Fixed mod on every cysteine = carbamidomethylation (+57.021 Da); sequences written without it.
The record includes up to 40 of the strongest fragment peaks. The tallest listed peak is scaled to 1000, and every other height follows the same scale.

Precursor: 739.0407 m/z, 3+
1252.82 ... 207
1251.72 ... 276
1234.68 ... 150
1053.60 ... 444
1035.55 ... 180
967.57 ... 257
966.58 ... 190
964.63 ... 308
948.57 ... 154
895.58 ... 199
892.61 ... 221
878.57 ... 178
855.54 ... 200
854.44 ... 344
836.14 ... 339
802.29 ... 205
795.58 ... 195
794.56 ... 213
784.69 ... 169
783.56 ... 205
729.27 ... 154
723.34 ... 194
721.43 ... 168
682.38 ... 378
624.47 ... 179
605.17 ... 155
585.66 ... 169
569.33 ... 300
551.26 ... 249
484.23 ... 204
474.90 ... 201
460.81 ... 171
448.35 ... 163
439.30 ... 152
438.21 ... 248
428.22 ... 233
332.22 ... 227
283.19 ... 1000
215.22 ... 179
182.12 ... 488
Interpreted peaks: 182.12 is y1 +Y; 283.19 is y2 +T; 964.63 is y9; 624.47 is b6; 794.56 is b8 +GL; 895.58 is b9 +T; 448.35 is b9(2+); 966.58 is b10 +A; 1053.60 is b11 +S; 1251.72 is b13 +PT; 723.34 is b15(2+) +PP; 878.57 is b9-17; 948.57 is b10-18; 1234.68 is b13-17; 1252.82 is b13 iso1
Best match: GNLHMAGLTASPTPPSSSIITY
Reliability: 0.90
Alternative assignments: nothing close
Modifications: none
Monoisotopic mass: 2214.0991 Da
Intensity explained: 44%
Backbone bonds with an ion: 9 of 21
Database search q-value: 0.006
Protein: Serine/threonine-protein kinase tousled-like 1 (TLK1, Q9UKI8)
Taxon: Homo sapiens

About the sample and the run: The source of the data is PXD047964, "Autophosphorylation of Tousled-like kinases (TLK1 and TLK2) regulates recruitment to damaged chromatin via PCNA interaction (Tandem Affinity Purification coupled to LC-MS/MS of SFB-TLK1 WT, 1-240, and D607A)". The sample was prepared from Homo sapiens. Experimental condition: strain: HEK293T; material: cells; treatment: tandem affinity purification with SFB-TLK1 bait; extract: streptavidin and S-protein affinity purified complexes. The digest was prepared with trypsin. Analysis was carried out on Orbitrap Fusion Lumos. MS2 resolution: low (0.5 m/z tolerance).